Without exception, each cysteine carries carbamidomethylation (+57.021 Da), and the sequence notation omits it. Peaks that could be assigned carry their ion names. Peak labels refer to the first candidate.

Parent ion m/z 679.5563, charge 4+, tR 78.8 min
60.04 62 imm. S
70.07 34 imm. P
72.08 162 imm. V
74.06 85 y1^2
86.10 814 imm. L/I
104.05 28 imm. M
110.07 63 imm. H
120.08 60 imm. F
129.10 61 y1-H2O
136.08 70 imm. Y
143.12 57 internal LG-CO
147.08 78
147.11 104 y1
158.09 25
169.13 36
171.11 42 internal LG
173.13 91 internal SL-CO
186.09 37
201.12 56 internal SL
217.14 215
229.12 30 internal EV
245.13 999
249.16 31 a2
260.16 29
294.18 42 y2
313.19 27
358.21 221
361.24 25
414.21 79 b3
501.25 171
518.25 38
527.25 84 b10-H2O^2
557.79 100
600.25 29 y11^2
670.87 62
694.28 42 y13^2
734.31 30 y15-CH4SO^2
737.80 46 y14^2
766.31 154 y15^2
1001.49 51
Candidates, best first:
1. YIHPSEVGTSLGSGMGGM(+15.99)HSMSAMFK - doubtful, 35%
2. YIHPSEVGTSLGSGMGGMHSM(+15.99)SAMFK - doubtful, 35%
3. YIHPSEVGTSLGSGMGGMHSMSAM(+15.99)FK - doubtful, 15%
The doubt is over which residue is modified.
Neutral mass: 2714.196 Da

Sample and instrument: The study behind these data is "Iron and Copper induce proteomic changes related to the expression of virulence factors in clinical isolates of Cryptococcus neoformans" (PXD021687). Sample origin: Cryptococcus neoformans VNI. Experimental condition: strain: clinical isolate 2807 (VNI); material: cytoplasmic protein extract of yeast cells; medium: minimal medium. Protease used: trypsin. Instrument used: Q Exactive HF.